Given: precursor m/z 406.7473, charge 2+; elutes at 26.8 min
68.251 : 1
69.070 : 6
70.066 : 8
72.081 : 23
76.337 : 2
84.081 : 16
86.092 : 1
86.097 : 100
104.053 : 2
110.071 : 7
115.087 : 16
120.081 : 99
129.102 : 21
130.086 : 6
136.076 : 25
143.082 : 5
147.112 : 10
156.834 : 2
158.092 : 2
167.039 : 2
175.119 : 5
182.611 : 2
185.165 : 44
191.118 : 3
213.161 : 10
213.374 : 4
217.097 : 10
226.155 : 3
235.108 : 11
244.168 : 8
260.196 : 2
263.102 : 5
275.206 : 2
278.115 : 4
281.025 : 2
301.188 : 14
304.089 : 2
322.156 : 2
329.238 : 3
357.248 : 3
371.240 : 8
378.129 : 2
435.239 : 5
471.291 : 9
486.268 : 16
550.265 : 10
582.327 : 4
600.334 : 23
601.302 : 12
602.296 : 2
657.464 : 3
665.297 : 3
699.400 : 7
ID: LVEGIGPK, 50%; alternatively IVEGIGPK, 50%
Precursor neutral mass: 811.480 Da
Explained peaks, taking the likeliest candidate: 70.066 -> Imm-P; 72.081 -> Imm-V; 84.081 -> Imm-K-NH3; 86.097 -> Imm-L/I; 129.102 -> y_1-H2O; 130.086 -> y_1-NH3; 147.112 -> y_1; 185.165 -> a_2; 213.161 -> b_2; 226.155 -> y_2-H2O; 244.168 -> y_2; 301.188 -> y_3; 471.291 -> y_5; 582.327 -> y_6-H2O; 600.334 -> y_6; 699.400 -> y_7

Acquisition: Sample species: Maribacter sp. MAR_2009_72. Conditions of this sample: strain: MAR_2009_72 (DSM 29384); material: cells; medium: HaHa_100V with 0.3 g/L casamino acids; treatment: galactose; dose: 2 g/L; time: harvest at OD600 0.25. The digest was prepared with trypsin. Spectra were recorded on Q Exactive HF using HCD fragmentation.